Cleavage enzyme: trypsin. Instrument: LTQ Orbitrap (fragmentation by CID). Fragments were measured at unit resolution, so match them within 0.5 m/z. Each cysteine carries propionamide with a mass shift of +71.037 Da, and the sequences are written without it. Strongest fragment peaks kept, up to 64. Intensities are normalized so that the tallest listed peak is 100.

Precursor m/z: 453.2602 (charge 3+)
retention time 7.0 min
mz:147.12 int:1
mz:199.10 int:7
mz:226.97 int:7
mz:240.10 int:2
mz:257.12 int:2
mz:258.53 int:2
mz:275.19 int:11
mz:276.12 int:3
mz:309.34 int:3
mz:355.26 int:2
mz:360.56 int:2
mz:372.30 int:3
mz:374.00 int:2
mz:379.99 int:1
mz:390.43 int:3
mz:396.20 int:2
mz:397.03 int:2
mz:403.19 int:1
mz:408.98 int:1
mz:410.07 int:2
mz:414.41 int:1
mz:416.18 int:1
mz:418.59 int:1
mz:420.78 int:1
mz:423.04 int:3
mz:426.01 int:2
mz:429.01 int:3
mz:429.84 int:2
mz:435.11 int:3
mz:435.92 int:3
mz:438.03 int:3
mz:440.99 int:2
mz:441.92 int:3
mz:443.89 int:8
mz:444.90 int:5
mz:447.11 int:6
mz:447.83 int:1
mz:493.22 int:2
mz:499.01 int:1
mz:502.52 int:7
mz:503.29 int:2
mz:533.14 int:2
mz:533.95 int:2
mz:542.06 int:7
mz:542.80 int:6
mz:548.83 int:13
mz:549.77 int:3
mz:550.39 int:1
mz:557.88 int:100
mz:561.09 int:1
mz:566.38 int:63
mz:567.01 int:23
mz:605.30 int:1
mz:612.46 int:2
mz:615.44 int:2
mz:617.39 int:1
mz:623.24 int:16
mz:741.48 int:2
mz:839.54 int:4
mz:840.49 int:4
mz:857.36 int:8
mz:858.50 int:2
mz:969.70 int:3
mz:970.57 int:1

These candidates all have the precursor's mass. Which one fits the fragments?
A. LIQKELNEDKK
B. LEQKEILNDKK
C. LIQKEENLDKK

Option C.

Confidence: very strong, 99%
Explained peaks: {"275.19": "y2", "309.34": "y5++", "502.52": "y8++", "566.38": "y9++", "623.24": "y10++", "355.26": "b3", "741.48": "b6", "857.36": "y7-H2O", "199.10": "a2", "858.50": "y7-H2O M+1"}